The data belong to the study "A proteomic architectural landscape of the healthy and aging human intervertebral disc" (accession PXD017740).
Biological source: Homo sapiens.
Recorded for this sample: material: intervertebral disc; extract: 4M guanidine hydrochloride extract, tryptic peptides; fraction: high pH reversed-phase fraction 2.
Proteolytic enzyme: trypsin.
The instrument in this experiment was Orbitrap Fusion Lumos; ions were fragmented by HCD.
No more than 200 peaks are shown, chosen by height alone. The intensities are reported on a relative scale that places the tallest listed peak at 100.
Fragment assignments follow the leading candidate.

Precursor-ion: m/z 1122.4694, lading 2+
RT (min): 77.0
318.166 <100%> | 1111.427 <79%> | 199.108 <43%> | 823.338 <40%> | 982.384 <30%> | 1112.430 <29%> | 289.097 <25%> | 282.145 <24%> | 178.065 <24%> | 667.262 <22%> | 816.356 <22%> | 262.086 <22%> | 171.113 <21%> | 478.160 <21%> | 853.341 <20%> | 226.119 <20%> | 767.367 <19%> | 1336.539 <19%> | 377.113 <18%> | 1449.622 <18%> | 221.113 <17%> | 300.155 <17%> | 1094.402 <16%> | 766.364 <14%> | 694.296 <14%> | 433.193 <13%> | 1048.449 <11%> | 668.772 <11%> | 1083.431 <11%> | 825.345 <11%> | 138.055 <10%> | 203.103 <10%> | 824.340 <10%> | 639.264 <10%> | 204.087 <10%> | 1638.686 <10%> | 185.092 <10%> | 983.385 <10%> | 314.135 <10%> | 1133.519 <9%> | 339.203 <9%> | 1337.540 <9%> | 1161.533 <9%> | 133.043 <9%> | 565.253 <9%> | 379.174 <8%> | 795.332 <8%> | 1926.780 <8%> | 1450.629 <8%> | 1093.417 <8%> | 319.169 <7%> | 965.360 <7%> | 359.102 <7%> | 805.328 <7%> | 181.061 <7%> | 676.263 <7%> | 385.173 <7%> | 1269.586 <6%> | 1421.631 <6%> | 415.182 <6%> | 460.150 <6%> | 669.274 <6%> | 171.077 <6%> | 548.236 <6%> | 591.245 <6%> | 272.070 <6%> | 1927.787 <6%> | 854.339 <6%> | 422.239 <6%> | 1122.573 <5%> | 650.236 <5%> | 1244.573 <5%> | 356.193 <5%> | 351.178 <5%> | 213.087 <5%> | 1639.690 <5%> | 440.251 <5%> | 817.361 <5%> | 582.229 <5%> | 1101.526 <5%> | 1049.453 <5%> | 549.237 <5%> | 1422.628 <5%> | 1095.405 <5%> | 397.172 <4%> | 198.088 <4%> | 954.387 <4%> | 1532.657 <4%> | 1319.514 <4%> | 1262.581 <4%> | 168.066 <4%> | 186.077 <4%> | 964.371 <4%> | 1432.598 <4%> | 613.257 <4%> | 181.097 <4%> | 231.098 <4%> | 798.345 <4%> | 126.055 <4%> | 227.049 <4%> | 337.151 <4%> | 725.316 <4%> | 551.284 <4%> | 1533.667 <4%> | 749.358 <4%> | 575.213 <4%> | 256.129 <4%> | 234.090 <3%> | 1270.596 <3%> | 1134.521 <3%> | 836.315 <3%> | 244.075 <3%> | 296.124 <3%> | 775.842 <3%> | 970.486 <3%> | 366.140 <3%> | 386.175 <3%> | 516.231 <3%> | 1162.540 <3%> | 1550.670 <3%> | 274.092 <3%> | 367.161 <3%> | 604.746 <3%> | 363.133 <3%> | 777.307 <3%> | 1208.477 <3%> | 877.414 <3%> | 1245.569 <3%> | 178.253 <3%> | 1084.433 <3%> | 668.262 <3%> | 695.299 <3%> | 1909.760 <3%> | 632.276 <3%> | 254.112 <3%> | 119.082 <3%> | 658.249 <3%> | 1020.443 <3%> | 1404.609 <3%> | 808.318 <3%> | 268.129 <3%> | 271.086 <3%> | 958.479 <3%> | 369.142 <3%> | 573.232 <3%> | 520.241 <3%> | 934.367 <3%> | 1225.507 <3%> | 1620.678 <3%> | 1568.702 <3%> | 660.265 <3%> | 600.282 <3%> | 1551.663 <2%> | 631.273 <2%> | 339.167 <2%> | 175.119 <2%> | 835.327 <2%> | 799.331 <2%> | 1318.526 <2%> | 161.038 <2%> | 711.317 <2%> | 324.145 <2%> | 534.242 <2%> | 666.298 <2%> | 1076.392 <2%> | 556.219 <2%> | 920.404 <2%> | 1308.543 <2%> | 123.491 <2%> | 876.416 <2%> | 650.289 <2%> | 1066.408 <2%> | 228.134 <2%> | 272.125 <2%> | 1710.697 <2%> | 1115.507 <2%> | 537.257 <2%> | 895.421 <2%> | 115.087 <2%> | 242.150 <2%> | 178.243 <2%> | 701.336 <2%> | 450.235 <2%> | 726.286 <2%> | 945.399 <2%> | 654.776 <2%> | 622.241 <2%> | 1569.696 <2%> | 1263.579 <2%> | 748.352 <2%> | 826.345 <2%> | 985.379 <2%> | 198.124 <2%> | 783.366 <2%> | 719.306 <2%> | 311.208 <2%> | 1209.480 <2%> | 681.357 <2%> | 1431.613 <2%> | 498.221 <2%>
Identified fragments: 221.113 (y2 +TT) | 318.166 (y3 +P) | 433.193 (y4 +D) | 534.242 (y5 +T) | 1133.519 (y10) | 289.097 (b2 +C[+57.0215]Q) | 667.262 (b6) | 853.341 (b7 +W) | 982.384 (b8 +E) | 1111.427 (b9 +E) | 556.219 (b9²⁺) | 1208.477 (b10 +P) | 604.746 (b10²⁺) | 1336.539 (b11 +Q) | 668.772 (b11²⁺) | 1449.622 (b12 +I) | 725.316 (b12²⁺) | 1550.670 (b13 +T) | 775.842 (b13²⁺) | 1710.697 (b14 +C[+57.0215]) | 1926.780 (b16 +TD) | 203.103 (y2-H2O) | 300.155 (y3-H2O) | 415.182 (y4-H2O) | 516.231 (y5-H2O) | 676.263 (y6-H2O) | 777.307 (y7-H2O) | 1115.507 (y10-H2O) | 271.086 (b2-H2O) | 272.070 (b2-NH3) | 650.236 (b6-NH3) | 835.327 (b7-H2O) | 836.315 (b7-NH3) | 964.371 (b8-H2O) | 965.360 (b8-NH3) | 1093.417 (b9-H2O) | 1094.402 (b9-NH3) | 1318.526 (b11-H2O) | 1319.514 (b11-NH3) | 660.265 (b11-NH3²⁺) | 1431.613 (b12-H2O) | 1432.598 (b12-NH3) | 1532.657 (b13-H2O) | 1909.760 (b16-NH3) | 133.043 (a1) | 639.264 (a6) | 825.345 (a7) | 954.387 (a8) | 1083.431 (a9) | 1308.543 (a11) | 1421.631 (a12) | 171.113 (PT-CO internal) | 181.097 (PT-H2O internal) | 185.092 (PS internal) | 198.124 (QP-CO internal) | 199.108 (PT internal) | 213.087 (DP internal) | 226.119 (QP internal) | 234.090 (TC[+57.0215]-CO internal) | 242.150 (QI internal) | 244.075 (TC[+57.0215]-H2O internal) | 262.086 (TC[+57.0215] internal) | 296.124 (TDP-H2O internal) | 314.135 (TDP internal) | 324.145 (HW internal) | 339.203 (PQI internal) | 359.102 (C[+57.0215]TD-H2O internal) | 363.133 (TC[+57.0215]T internal) | 377.113 (C[+57.0215]TD internal) | 379.174 (PSGH internal) | 440.251 (PQIT internal) | 478.160 (TC[+57.0215]TD internal) | 565.253 (PSGHW internal) | 582.229 (HWEE internal) | 600.282 (PQITC[+57.0215] internal) | 694.296 (PSGHWE internal) | 319.169 (y3 isotope) | 668.262 (b6 isotope) | 669.274 (b11²⁺ isotope) | 695.299 (PSGHWE internal isotope) | 826.345 (a7 isotope) | 854.339 (b7 isotope) | 983.385 (b8 isotope) | 1084.433 (a9 isotope) | 1095.405 (b9-NH3 isotope) | 1112.430 (b9 isotope) | 1134.521 (y10 isotope) | 1209.480 (b10 isotope) | 1337.540 (b11 isotope) | 1422.628 (a12 isotope) | 1450.629 (b12 isotope) | 1533.667 (b13-H2O isotope) | 1551.663 (b13 isotope) | 1927.787 (b16 isotope)
Best candidate: C[+57.0215]QPSGHWEEPQITC[+57.0215]TDPTT
Chance of being right: 99%
Mods: carbamidomethylation on C1 and carbamidomethylation on C14; Chemical formula: C93H138N26O35S2; Calculated mass: 2242.9259 Da; Cleavages seen: 13 of 18; Source protein: Aggrecan core protein (ACAN, P16112); Residues: 2490-2508; Neutral mass: 2242.924 Da; Order not fixed by the main ion series: C1-Q2, P3-H6